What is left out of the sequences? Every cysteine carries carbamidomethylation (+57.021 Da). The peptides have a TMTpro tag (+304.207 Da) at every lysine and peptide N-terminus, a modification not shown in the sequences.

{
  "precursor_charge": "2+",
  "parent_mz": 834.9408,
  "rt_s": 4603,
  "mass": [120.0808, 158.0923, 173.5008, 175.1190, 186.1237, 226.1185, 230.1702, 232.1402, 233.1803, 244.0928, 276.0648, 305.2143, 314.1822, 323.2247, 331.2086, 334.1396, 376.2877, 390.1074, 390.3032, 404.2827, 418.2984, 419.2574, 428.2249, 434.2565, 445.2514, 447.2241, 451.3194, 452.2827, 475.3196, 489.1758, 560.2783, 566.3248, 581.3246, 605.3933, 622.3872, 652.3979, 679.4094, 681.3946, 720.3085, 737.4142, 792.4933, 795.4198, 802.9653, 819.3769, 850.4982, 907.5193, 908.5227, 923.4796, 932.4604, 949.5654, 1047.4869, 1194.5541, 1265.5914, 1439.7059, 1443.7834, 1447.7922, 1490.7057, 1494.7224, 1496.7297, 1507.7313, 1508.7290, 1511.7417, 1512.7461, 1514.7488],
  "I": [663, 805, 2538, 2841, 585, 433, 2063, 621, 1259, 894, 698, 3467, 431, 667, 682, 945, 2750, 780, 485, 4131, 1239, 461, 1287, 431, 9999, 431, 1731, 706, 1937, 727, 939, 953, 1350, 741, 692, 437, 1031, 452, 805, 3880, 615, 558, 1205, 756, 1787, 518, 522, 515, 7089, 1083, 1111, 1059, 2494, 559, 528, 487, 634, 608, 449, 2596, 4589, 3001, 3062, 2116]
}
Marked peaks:
  120.08 imm(F)
  158.09 y(1)-NH3
  175.12 y(1)
  232.14 y(2)
  276.06 internal CD
  305.21 cleaved tag
  314.18 y(3)-NH3
  331.21 y(3)
  334.14 internal AFD
  376.29 a(1)
  390.11 internal CDN
  404.28 b(1)
  428.22 y(4)-NH3
  445.25 y(4)
  447.22 internal AFDI
  475.32 b(2)
  489.18 internal VCDN
  560.28 y(5)
  622.39 b(3)
  720.31 y(6)
  737.41 b(4)
  819.38 y(7)
  850.50 b(5)
  932.46 y(8)
  949.57 b(6)
  1047.49 y(9)
  1194.55 y(10)
  1265.59 y(11)
Suggested sequence: VAFDIVCDNVGR
Estimated probability: 99%
Chemical formula: C66[13C]7H118N18[15N]2O22S
Error: +2.7 ppm
Backbone bonds with an ion: 11 of 11
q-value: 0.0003
Observed mass: 1667.867 Da
Order not shown by the fragments: none

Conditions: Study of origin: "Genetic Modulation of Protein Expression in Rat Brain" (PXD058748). The analysed material came from Rattus norvegicus. Sample conditions: material: whole brain. Protease used: trypsin. Fragmentation was carried out by HCD, with Orbitrap Fusion as the instrument.